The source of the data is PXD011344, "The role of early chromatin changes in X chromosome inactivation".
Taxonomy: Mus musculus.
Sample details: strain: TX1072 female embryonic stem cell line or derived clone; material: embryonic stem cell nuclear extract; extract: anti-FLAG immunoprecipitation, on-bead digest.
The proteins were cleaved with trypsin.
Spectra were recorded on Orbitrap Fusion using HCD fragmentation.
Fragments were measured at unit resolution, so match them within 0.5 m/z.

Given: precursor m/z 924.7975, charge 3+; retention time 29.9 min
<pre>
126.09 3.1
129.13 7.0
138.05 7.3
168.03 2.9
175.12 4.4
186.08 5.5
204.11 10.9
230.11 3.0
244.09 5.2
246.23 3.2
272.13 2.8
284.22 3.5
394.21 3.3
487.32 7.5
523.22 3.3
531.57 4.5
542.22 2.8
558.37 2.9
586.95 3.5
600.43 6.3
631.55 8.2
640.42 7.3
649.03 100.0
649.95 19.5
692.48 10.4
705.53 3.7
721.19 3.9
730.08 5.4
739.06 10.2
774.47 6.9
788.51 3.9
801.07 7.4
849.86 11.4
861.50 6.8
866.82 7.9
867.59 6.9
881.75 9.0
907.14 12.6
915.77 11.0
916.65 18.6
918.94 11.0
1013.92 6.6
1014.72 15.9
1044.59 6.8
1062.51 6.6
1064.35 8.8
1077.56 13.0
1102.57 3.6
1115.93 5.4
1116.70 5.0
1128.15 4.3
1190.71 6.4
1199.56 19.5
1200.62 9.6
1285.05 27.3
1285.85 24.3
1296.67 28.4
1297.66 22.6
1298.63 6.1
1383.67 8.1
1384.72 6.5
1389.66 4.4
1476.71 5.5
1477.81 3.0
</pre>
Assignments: [(649.03, "y12(2+)"), (1296.67, "y12"), (1297.66, "y12 isotope"), (1199.56, "y11"), (918.94, "p-H2O(3+)"), (692.48, "y13(2+)"), (739.06, "b16(2+)"), (1200.62, "y11 isotope"), (631.55, "b14(2+)"), (1383.67, "y13"), (774.47, "y7"), (1044.59, "b12-H2O"), (1062.51, "b12"), (1384.72, "y13 isotope"), (1190.71, "b13"), (600.43, "y11(2+)"), (1476.71, "b16"), (1389.66, "b15"), (175.12, "y1"), (1102.57, "y10"), (246.23, "y2"), (230.11, "b2"), (1477.81, "b16 isotope")]
Interpretation: KTTSSGAAGSLTQAQSPPAQETADQLAR
P(correct): 90%
PTMs: none
Formula: C113H190N36O45
Calculated mass: 2771.3686 Da
Share of listed intensity explained: 47%
Cleavages seen: 11 of 27
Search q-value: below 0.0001
Source protein: Protein NYNRIN (Nynrin, Q5DTZ0)
Location: 259-286
Organism: Mus musculus
Residues whose order the peaks leave open: K1-T2, T3-T12, A19-E21, T22-L26